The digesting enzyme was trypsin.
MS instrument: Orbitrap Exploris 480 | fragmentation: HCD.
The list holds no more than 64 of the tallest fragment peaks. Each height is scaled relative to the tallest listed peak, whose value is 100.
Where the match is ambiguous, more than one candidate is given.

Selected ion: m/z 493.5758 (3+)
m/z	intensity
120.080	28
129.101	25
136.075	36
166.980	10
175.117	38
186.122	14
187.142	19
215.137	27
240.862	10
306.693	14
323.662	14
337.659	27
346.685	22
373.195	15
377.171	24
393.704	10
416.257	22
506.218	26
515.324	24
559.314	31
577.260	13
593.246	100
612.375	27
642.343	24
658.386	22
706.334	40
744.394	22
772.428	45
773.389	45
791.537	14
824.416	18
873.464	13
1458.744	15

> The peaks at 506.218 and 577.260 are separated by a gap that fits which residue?
Subtraction gives 71.042, which matches the residue mass of alanine (A) (71.037).

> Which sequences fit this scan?
FDKDAPVLSESDR - 99%

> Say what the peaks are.
immonium F at 120.080; y1 at 175.117; b6(2+) at 337.659; y3 at 377.171; b4 at 506.218; b5 at 577.260; y5 at 593.246; y6 at 706.334; b7 at 773.389

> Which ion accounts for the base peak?
m/z 593.246, ion y5, the last 5 residues (SESDR), charge 1+.